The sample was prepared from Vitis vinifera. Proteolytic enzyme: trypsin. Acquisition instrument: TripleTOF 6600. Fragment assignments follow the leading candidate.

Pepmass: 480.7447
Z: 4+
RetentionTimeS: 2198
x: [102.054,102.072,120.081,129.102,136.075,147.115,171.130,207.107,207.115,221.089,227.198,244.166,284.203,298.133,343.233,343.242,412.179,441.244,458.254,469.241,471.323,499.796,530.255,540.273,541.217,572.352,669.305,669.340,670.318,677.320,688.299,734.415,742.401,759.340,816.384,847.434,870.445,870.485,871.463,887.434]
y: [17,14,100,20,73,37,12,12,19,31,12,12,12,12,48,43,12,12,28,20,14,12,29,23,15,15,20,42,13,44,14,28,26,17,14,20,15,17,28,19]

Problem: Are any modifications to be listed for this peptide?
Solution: Modifications to report: none.

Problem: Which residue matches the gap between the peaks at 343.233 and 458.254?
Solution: The residue matching the gap of 115.021 is aspartate (D), residue mass 115.027.

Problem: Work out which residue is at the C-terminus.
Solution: Lysine, written K.

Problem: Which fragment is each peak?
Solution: imm E 102.05 | imm F 120.08 | y1-H2O 129.10 | imm Y 136.08 | y1 147.12 | int. YG 221.09 | y3 343.23 | int. NPEA 412.18 | y4-NH3 441.24 | y4 458.25 | b4 469.24 | b5 540.27 | b6 669.31 | b6 isotope 670.32 | y7 742.40 | b7 816.38 | y9 870.49 | b8 887.43

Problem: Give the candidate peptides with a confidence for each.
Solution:
1. KNPEAEFAYGAGNIDPVK: 99%

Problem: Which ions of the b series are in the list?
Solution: b4, b5, b6, b7 and b8.

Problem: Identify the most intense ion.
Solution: Identity of m/z 120.081: imm F - the immonium ion of phenylalanine.

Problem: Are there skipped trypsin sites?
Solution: 1; cleavage was missed after K1.

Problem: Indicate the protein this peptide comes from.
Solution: Cucumisin (VIT_13s0019g02490, F6HNS9), residues 572 to 589; the same sequence is also encoded elsewhere (other genes: 1).